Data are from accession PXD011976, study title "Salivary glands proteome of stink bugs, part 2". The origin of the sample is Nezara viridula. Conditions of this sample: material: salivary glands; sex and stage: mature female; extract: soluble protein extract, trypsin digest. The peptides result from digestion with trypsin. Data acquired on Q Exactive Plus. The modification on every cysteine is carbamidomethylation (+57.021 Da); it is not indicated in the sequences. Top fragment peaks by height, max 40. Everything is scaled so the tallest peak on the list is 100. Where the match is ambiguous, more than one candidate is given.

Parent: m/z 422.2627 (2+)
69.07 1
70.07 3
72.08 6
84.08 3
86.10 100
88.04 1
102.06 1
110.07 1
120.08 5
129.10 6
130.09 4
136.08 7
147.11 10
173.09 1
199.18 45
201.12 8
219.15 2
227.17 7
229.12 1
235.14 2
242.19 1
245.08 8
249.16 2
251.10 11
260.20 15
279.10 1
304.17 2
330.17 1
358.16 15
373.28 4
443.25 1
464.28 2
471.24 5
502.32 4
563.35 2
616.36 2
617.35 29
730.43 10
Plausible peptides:
  LIDELLK (tentative, 50%)
  IIDEILK (tentative, 50%)
Ion assignments for the first candidate: y1 = 147.11, y2 = 260.20, y3 = 373.28, y4 = 502.32, y5 = 617.35, y6 = 730.43, b2 = 227.17, b4 = 471.24, y1-H2O = 129.10, y1-NH3 = 130.09, y2-H2O = 242.19, a2 = 199.18, a4 = 443.25, ID-CO internal = 201.12, ID internal = 229.12, DE internal = 245.08, IDE internal = 358.16, immonium K-NH3 = 84.08, immonium L/I = 86.10, immonium D = 88.04, immonium E = 102.06